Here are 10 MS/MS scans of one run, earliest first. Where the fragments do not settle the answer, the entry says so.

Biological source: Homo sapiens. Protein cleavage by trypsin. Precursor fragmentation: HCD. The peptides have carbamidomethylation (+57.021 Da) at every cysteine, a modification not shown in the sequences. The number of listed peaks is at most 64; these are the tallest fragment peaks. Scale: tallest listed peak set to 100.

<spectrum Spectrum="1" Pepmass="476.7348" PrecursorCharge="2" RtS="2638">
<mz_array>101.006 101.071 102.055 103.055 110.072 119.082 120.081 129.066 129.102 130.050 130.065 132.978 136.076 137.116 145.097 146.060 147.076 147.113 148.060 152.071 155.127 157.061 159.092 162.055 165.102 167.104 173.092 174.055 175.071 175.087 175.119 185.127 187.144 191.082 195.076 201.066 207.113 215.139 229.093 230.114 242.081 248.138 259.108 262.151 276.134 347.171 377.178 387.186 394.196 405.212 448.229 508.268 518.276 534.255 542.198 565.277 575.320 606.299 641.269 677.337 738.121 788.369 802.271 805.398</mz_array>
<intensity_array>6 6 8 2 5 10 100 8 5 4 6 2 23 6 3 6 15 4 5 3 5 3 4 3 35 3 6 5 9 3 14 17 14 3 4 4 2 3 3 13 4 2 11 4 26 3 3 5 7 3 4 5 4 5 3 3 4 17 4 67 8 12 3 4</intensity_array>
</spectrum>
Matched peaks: y1 +R (175.119), y2 +S (262.151), y3 +W (448.229), y5 +GT (606.299), y6 +A (677.337), y7 +Q (805.398), b2 +FQ (276.134), b3 +A (347.171), y7-NH3 (788.369), y7-H2O^2 (394.196), b2-NH3 (259.108), a2 (248.138), AG internal (129.066), AGT internal (230.114), imm Q (101.071), imm F (120.081), imm W (159.092)
Proposed peptide: FQAGTWSR (prob. 99%)
Explained intensity: 51% | From protein: Inactive tyrosine-protein kinase PRAG1 (PRAG1, Q86YV5) | Stretches of unproven order: G4-T5

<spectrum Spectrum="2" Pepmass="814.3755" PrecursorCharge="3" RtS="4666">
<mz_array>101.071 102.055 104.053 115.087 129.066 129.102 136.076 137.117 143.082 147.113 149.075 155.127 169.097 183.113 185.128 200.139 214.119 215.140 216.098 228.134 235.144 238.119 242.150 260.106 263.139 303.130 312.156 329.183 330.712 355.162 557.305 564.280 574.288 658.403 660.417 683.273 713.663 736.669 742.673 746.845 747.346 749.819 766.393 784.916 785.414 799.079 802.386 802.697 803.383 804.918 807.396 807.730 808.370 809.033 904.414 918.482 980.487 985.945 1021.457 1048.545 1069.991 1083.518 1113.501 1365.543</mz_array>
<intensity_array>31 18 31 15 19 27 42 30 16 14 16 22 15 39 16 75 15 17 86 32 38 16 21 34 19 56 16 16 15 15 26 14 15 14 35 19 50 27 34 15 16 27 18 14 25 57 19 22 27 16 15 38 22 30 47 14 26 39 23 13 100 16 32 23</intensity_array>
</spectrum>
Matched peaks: y1 +K (147.113), y9 (918.482), y15^2 (746.845), y16^2 +I (803.383), y18^2 +SD (904.414), y19^2 +Y (985.945), y20^2 +A (1021.457), y21^2 +P (1069.991), y21^3 (713.663), y22^2 +S (1113.501), y22^3 (742.673), b2 +TN (216.098), b3 +S (303.130), y1-H2O (129.102), prec-H2O^3 (808.370), imm E (102.055), imm Y (136.076), y15^2+i (747.346)
Proposed peptide: TNSPAYSDISDAGEDGEGKVDSVK (prob. 90%)
Explained intensity: 38% | From protein: Zinc finger protein 609 (ZNF609, O15014) | Stretches of unproven order: T1-N2, S7-D8, S10-D15, G16-V23

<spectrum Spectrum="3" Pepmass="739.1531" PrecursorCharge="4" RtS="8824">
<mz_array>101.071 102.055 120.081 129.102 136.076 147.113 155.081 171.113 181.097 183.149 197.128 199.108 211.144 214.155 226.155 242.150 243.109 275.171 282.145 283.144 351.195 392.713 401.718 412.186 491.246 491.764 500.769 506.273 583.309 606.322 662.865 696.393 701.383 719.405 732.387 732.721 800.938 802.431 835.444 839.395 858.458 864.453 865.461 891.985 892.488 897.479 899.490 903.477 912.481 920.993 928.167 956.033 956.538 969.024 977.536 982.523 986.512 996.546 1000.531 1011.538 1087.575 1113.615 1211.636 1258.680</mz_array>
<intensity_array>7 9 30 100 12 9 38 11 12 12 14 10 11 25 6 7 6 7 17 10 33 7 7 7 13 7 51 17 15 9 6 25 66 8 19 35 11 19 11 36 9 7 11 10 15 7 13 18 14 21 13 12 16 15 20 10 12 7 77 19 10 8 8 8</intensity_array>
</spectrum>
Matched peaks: y1 +K (147.113), y2 +Q (275.171), y4 +SE (491.246), y6 +PI (701.383), y6^2 (351.195), y7 +T (802.431), y7^2 (401.718), y8 +T (903.477), y9 +P (1000.531), y9^2 (500.769), y10 +L (1113.615), y25^3 (928.167), b11 (1258.680), b15^2 (864.453), b16^2 +I (920.993), b17^2 +L (977.536), y1-H2O (129.102), y7-H2O^2 (392.713), y9-H2O (982.523), y9-H2O^2 (491.764), b16-NH3^2 (912.481), b17-NH3^2 (969.024), PKDEI internal (583.309), PKDEIL internal (696.393), imm Q (101.071), imm E (102.055)
Proposed peptide: [+43.0058]-KPLPDHVSIVEPKDEILPTTPISEQK (prob. 90%)
Explained intensity: 53% | From protein: Small ribosomal subunit protein uS3 (RPS3, P23396) | Stretches of unproven order: P2-E11, P12-E15, P21-I22, S23-E24

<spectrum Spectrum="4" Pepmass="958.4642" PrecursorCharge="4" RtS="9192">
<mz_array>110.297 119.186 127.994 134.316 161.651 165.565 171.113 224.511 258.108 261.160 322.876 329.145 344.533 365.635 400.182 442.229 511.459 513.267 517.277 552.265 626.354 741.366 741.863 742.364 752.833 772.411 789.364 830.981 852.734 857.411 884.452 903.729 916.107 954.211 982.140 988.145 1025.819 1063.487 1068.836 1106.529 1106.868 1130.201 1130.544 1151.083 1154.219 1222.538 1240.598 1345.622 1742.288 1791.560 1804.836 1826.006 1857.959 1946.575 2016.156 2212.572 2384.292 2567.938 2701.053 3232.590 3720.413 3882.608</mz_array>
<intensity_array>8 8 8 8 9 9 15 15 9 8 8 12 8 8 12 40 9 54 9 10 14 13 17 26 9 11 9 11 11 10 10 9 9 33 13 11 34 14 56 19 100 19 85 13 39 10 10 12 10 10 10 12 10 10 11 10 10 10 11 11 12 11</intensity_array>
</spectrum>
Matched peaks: y4 (517.277), y14^2 (741.366), y22^2 (1151.083), y27^3 (916.107), y29^3 +N[+0.9840]T (988.145), y32^3 +LEN (1106.868), y33^3 +A (1130.544), y34^3 +A (1154.219), b2 +LG (171.113), b5 +EAA (442.229), b6 +A (513.267), b7 +L (626.354), prec-NH3^4 (954.211), GEA internal (258.108), GEAA internal (329.145), y14^2+i (741.863), y14^2+2i (742.364)
Proposed peptide: LGEAAALENN[+0.9840]TGSEATGPSRPLPDAPHGVMDSGLPWSK (prob. 40%) / LGEAAALEN[+0.9840]NTGSEATGPSRPLPDAPHGVMDSGLPWSK (prob. 40%) / LGEAAALENNTGSEATGPSRPLPDAPHGVMDSGLPWSK isolated at M+1 (prob. 5%)
From protein: SH3 and PX domain-containing protein 2B (SH3PXD2B, A1X283)

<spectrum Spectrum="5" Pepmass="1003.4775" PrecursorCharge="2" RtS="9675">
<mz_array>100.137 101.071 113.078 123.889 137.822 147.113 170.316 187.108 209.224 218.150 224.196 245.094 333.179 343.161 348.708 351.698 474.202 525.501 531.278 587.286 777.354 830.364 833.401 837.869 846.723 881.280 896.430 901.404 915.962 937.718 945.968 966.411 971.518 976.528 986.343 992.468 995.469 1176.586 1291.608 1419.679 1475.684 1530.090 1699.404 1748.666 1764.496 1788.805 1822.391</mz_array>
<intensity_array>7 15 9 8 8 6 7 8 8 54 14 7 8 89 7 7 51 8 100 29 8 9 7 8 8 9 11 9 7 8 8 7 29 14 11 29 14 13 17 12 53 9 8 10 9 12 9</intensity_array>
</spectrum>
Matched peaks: y1 +K (147.113), y2 +A (218.150), y3 +D (333.179), y5 +PT (531.278), y7 +MD (777.354), y9 +SK (992.468), y11 +AI (1176.586), y12 +D (1291.608), y13 +Q (1419.679), y16^2 +QML (896.430), y17^2 +V (945.968), b3 +DVQ (343.161), b4 +M (474.202), b5 +L (587.286), b7 +QD (830.364), b8 +A (901.404), b13 (1475.684), b16 +PTD (1788.805), a2 (187.108), imm Q (101.071)
Proposed peptide: DVQMLQDAISKMDPTDAK (prob. 90%)
Explained intensity: 68% | From protein: Hsp90 co-chaperone Cdc37 (CDC37, Q16543) | Stretches of unproven order: S10-K11, M12-D13, P14-T15

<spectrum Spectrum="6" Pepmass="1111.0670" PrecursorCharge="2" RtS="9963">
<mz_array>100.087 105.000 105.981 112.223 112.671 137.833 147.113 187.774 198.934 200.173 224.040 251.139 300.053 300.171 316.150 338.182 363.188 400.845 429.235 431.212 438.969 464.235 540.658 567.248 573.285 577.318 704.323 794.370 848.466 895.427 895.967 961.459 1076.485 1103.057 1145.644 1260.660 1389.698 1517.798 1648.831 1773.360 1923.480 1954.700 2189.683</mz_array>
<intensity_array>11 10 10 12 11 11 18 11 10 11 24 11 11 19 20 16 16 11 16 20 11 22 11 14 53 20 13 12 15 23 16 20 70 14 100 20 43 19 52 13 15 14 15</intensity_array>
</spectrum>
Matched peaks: y1 +K (147.113), y3 +SE (363.188), y4 +T (464.235), y5 +L (577.318), y8 +SAL (848.466), y11 +PTV (1145.644), y12 +D (1260.660), y13 +E (1389.698), y14 +K (1517.798), y15 +M (1648.831), y17^2 +AA (895.967), b2 +LW (300.171), b3 +M (431.212), b5 +AA (573.285), b6 +M (704.323), b8 +KE (961.459), b9 +D (1076.485)
Proposed peptide: LWMAAMKEDPTVSALLTSEK (prob. 99%)
Explained intensity: 61% | From protein: Glutathione S-transferase omega-1 (GSTO1, P78417) | Stretches of unproven order: L1-W2, P10-V12, S13-L15, S18-E19

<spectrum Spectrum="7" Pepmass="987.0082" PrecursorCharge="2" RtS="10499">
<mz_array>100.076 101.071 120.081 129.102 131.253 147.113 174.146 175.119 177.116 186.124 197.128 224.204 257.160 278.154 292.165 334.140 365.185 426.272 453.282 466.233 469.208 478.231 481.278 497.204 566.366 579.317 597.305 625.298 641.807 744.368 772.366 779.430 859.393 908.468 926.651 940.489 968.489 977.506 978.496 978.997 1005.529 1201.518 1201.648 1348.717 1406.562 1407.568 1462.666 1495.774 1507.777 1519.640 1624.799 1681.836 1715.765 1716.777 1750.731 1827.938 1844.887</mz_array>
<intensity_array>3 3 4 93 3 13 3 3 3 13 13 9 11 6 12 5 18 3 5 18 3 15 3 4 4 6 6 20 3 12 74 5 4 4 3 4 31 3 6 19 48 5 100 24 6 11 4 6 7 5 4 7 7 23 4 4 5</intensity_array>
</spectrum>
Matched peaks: y1 +K (147.113), y2 +M (278.154), y3 +S (365.185), y4 +T (466.233), y5 +L (579.317), y7 +SI (779.430), y8 +E (908.468), y9 +P (1005.529), y11 +PV (1201.648), y12 +F (1348.717), y13 +F (1495.774), y15 +GE (1681.836), y16 +Y (1844.887), b2 +KY (292.165), b4 +GE (478.231), b5 +F (625.298), b6 +F (772.366), b8 +PV (968.489), b13 (1507.777), y1-H2O (129.102), a5 (597.305), a6 (744.368), a8 (940.489), prec-NH3^2 (978.496), PV internal (197.128), GEF internal (334.140), YGEF internal (497.204), imm F (120.081)
Proposed peptide: KYGEFFPVPESILTSMK (prob. 99%)
Explained intensity: 76% | From protein: Tryptophan--tRNA ligase, mitochondrial (WARS2, Q9UGM6) | Stretches of unproven order: G3-E4, P7-V8, S11-I12

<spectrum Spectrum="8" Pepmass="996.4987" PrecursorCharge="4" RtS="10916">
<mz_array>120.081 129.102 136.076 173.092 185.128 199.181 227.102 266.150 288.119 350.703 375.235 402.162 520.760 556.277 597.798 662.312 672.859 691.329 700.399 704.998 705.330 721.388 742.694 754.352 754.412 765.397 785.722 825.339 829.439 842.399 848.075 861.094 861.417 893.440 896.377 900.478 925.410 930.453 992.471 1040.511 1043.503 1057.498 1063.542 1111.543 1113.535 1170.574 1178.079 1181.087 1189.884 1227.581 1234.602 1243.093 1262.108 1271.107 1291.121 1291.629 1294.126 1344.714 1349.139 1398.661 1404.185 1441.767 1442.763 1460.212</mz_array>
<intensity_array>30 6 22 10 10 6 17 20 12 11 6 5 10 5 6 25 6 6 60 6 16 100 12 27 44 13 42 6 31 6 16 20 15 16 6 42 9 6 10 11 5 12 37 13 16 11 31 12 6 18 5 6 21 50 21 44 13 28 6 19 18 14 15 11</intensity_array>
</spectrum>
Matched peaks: y3 +SLR (375.235), y6 +PLD (700.399), y6^2 (350.703), y7 +E (829.439), y8 +A (900.478), y9 +Y (1063.542), y12 +PAL (1344.714), y12^2 (672.859), y13 +P (1441.767), y13^2 (721.388), b8 (825.339), b9 +A (896.377), b13^2 (662.312), b15^2 +PS (754.352), b20^2 (992.471), b21^3 +E (704.998), b22^2 +L (1113.535), b22^3 (742.694), b24^2 +LD (1227.581), b25^2 +S (1271.107), b29^2 (1460.212), b17-H2O^2 (842.399), b25-H2O^2 (1262.108), AL internal (185.128), EP internal (227.102), PPA internal (266.150), imm Y (136.076), b21^3+i (705.330), y13+i (1442.763)
Proposed peptide: ADSHEGEVAEGKLPSPPGPQELLDSPPALYAEPLDSLR isolated at M+1 (prob. 90%)
Explained intensity: 56% | From protein: Docking protein 1 (DOK1, Q99704) | Stretches of unproven order: A1-V8, E10-L13, P14-S15, P16-Q20, L23-D24, P27-L29, P33-D35, S36-R38

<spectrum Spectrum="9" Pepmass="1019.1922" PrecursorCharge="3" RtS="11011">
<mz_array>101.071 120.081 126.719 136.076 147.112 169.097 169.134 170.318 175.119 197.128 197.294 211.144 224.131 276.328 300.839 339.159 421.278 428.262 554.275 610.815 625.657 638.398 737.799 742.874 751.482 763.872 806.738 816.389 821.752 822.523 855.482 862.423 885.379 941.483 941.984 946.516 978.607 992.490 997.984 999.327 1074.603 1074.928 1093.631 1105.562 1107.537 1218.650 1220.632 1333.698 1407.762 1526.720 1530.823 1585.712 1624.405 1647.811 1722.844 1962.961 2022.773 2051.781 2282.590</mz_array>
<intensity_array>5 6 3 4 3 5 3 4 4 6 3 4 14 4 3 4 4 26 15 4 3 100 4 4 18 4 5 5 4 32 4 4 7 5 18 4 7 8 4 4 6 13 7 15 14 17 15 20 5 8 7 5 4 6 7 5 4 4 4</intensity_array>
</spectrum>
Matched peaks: y1 +R (175.119), y4 +PGV (428.262), y6 +PL (638.398), y7 +I (751.482), y8 +A (822.523), y10 +GV (978.607), y11 +D (1093.631), y14 +GQE (1407.762), b9 (992.490), b10 +L (1105.562), b11 +I (1218.650), b12 +D (1333.698), b15 +QDA (1647.811), IP internal (211.144), IPLP internal (421.278), imm Q (101.071), imm F (120.081)
Proposed peptide: KMTEFGNLALIDQDAGQEDGVAIPLPGVR isolated at M+1 (prob. 90%)
Explained intensity: 53% | From protein: Periodic tryptophan protein 2 homolog (PWP2, Q15269) | Stretches of unproven order: K1-A9, Q13-A15, G16-E18, G20-V21, P24-L25, P26-V28

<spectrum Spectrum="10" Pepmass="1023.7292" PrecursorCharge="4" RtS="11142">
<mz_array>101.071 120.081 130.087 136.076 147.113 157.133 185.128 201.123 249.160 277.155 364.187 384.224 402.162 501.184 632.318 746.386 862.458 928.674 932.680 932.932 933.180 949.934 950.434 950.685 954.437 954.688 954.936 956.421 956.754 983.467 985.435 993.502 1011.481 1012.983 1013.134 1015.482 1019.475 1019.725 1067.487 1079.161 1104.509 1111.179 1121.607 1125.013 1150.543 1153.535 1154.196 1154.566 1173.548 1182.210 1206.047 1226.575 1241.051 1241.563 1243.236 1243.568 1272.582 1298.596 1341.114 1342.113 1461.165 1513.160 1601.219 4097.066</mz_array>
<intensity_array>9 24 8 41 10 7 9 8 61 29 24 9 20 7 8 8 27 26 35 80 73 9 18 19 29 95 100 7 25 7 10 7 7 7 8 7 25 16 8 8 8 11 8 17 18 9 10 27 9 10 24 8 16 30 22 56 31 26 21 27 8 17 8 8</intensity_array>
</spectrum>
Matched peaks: y8 (862.458), y10 +YE (1154.566), y21^2 (1241.051), y23^2 +SI (1341.114), y26^3 +QDI (1013.134), y27^3 +Y (1067.487), y32^3 (1243.236), y32^4 (932.680), y33^4 +S (954.437), b2 +LY (277.155), b3 +S (364.187), a2 (249.160), imm Q (101.071), imm F (120.081), imm Y (136.076), y32^4+i (932.932), y32^4+2i (933.180), y33^4+i (954.688), y33^4+2i (954.936), y21^2+i (1241.563), y32^3+i (1243.568)
Proposed peptide: LYSPSSQQYQDISIAYGEHLMQEHMYEPAGLMFAR isolated at M+1 (prob. 55%)